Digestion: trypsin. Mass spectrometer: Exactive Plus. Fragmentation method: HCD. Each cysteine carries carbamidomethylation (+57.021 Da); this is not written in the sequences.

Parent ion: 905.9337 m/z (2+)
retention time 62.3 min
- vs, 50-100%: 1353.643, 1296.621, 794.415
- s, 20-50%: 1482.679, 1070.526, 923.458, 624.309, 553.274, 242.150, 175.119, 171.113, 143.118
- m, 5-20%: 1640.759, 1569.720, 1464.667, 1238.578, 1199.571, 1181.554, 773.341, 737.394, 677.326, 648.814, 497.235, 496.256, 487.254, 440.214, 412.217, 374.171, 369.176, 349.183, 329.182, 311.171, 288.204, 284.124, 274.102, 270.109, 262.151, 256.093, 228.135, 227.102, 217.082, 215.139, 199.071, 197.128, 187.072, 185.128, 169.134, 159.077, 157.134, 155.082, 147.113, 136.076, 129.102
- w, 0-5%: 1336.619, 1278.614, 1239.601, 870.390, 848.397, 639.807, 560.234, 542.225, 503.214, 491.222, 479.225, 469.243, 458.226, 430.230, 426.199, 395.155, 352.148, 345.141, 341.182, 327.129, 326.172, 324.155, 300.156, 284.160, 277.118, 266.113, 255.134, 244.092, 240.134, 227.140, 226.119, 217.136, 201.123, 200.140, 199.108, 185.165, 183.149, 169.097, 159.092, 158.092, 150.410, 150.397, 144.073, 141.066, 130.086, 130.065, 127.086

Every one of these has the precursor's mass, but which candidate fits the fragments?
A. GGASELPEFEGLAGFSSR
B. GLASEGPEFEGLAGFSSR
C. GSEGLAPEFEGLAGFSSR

B, which is GLASEGPEFEGLAGFSSR. How many b and y ions does each candidate match? 13 for A, 22 for B and 14 for C.

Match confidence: 0.99
Interpreted peaks: 127.086 is internal-GP-CO, 141.066 is internal-AS-H2O, 143.118 is a2+, 155.082 is internal-GP, 157.134 is internal-LA-CO, 158.092 is y1-NH3+, 159.077 is internal-AS, 171.113 is b2+, 175.119 is y1+, 185.128 is internal-LA, 187.072 is internal-EG, 199.071 is internal-SE-H2O, 199.108 is internal-PE-CO, 217.082 is internal-SE, 227.102 is internal-PE, 242.150 is b3+, 256.093 is internal-SEG-H2O, 262.151 is y2+, 266.113 is internal-EGP-H2O, 274.102 is internal-SEG, 277.118 is internal-EF, 284.124 is internal-EGP, 300.156 is internal-EGL, 311.171 is b4-H2O+, 329.182 is b4+, 345.141 is internal-ASEG, 349.183 is y3+, 374.171 is internal-PEF, 430.230 is a5+, 440.214 is b5-H2O+, 458.226 is b5+, 479.225 is y4-NH3+, 496.256 is y4+, 497.235 is b6-H2O+, 503.214 is internal-PEFE, 553.274 is y5+, 560.234 is internal-PEFEG, 624.309 is y6+, 639.807 is y12-H2O++, 648.814 is y12++, 677.326 is y13++, 737.394 is y7+, 794.415 is y8+, 923.458 is y9+, 1070.526 is y10+, 1181.554 is y11-H2O+, 1199.571 is y11+, 1278.614 is y12-H2O+, 1296.621 is y12+, 1336.619 is y13-NH3+, 1353.643 is y13+, 1464.667 is y14-H2O+, 1482.679 is y14+, 1569.720 is y15+, 1640.759 is y16+